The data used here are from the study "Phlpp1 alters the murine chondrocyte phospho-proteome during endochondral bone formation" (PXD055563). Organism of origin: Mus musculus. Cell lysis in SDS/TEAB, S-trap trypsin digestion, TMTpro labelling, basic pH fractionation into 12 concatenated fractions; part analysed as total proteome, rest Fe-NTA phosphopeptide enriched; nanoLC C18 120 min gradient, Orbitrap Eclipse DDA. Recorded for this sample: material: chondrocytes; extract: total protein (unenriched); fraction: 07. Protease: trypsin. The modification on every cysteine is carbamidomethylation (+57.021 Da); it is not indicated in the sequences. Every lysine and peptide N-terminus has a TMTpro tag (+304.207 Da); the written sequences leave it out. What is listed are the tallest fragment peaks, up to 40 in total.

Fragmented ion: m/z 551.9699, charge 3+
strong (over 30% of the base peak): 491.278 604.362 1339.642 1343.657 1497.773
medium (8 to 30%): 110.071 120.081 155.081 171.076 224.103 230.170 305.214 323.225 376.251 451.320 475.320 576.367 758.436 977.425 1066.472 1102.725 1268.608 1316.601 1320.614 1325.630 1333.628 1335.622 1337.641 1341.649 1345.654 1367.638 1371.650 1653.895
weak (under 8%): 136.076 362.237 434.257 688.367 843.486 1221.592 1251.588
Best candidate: EFTEAVEAK + a sodium ion in place of a proton (+21.982 Da) (site open), probability 25%
Neutral mass: 1652.888 Da
Identified fragments: immonium F 120.081; tag ion 305.214; b1 434.257; y1 451.320; y5 843.486; p 1653.895